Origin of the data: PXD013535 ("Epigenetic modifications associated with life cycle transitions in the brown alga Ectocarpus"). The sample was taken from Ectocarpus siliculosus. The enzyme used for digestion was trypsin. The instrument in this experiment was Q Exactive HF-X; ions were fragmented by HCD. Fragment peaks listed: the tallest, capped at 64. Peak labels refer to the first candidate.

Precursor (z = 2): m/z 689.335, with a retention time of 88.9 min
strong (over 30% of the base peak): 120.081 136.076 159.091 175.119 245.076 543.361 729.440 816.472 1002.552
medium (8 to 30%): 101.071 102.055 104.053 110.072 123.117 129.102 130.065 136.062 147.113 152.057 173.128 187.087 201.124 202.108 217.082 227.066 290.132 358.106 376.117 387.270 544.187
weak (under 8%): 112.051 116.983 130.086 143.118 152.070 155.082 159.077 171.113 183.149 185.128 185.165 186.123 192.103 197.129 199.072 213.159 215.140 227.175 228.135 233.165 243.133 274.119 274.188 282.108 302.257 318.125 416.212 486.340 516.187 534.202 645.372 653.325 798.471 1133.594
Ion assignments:
mz,ion
816.472,y7
159.091,imm(W)
245.076,b2
543.361,y5
729.440,y6
1002.552,y8
175.119,y1
104.053,imm(M)
227.066,b2-H2O
376.117,b3
387.270,y3
217.082,a2
290.132,int. MW-CO
102.055,a1
358.106,b3-H2O
544.187,b4-H2O
274.119,int. WS
274.188,y2
486.340,y4
1133.594,y9
185.165,int. VL-CO
213.159,int. VL
318.125,int. MW
Peptide: EDMWSWGVLVR, probability 99%
Modifications: none
Intensity explained: 61%
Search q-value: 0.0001
Source protein: SH3 domain-containing protein (Esi_0058_0097, D7G4U8)
Location: 140-150
Protein's organism: Ectocarpus siliculosus